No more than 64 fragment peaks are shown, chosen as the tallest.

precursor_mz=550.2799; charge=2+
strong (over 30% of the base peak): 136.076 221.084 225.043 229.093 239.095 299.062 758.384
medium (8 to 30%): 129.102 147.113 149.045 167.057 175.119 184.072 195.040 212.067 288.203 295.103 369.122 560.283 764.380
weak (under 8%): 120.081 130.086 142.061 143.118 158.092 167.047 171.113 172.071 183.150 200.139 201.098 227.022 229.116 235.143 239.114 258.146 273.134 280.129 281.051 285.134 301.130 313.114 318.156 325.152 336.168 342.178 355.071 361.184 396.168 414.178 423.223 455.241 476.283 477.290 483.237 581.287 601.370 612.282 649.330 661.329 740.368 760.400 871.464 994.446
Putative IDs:
* NNIPTHFEK	99%
Mods: none
Molecular formula: C49H74N14O15
Explained intensity: 32%
Bond coverage: 6 of 8
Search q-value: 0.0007
Measured neutral mass: 1098.545 Da
Assigned peaks: 120.081 is immonium F | 129.102 is y1-H2O | 130.086 is y1-NH3 | 147.113 is y1 | 201.098 is a2 | 212.067 is b2-NH3 | 229.093 is b2 | 258.146 is y2-H2O | 318.156 is internal PTH-H2O | 325.152 is b3-NH3 | 336.168 is internal PTH | 342.178 is b3 | 396.168 is internal HFE-H2O | 414.178 is internal HFE | 423.223 is y3 | 483.237 is internal PTHF | 560.283 is y4 | 612.282 is internal PTHFE | 661.329 is y5 | 740.368 is y6-H2O | 758.384 is y6 | 871.464 is y7

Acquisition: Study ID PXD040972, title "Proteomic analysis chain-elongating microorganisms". Sample conditions: organism: Clostridium kluyveri-dominated enrichment culture; material: cell pellet; medium: mineral medium. The peptides come from proteins digested with trypsin. The instrument in this experiment was Q Exactive; ions were fragmented by HCD.